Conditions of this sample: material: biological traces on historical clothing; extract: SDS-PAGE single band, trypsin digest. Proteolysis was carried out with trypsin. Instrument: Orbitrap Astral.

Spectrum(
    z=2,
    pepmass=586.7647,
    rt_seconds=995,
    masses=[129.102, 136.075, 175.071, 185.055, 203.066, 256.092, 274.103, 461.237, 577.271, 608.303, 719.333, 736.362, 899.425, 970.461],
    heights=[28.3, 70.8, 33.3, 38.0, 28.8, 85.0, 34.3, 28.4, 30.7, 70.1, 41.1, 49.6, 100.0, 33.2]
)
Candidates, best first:
1. DSAYQFAQDK - 0.99
PTMs: none
Elemental formula: C51H73N13O19
Theoretical neutral mass: 1171.5146 Da
Error: +0.2 ppm
Explained intensity: 95%
Cleavages seen: 5 of 9
Observed mass: 1171.515 Da
Ions assigned: 461.237: y4, 608.303: y5 +F, 736.362: y6 +Q, 899.425: y7 +Y, 970.461: y8 +A, 203.066: b2 +DS, 274.103: b3 +A, 129.102: y1-H2O, 719.333: y6-NH3, 185.055: b2-H2O, 256.092: b3-H2O, 175.071: a2, 136.075: imm Y